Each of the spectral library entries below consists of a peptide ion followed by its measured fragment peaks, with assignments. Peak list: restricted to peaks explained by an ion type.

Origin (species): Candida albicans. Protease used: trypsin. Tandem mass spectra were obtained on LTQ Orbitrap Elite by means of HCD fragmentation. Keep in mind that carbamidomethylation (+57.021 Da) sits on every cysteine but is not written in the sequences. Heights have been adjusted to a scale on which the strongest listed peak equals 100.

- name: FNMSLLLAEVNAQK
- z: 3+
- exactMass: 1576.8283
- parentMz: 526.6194
    101.072 <9.0> = Q immonium
    102.056 <17.7> = E immonium
    104.054 <9.5> = M immonium
    120.082 <100.0> = F immonium
    129.103 <27.4> = y1-H2O
    130.087 <14.0> = y1-NH3
    147.114 <22.9> = y1
    157.135 <9.4> = int LA-CO
    173.130 <10.0> = int SL-CO
    183.114 <6.7> = int SL-H2O
    185.130 <9.0> = int LA
    201.089 <6.1> = int AE
    201.124 <16.2> = int SL
    258.146 <6.4> = y2-NH3
    262.121 <8.9> = b2
    346.210 <7.5> = y3
    460.259 <8.7> = y4
    559.323 <11.6> = y5
    688.367 <11.5> = y6
    759.402 <13.6> = y7
Estimated confidence: 99%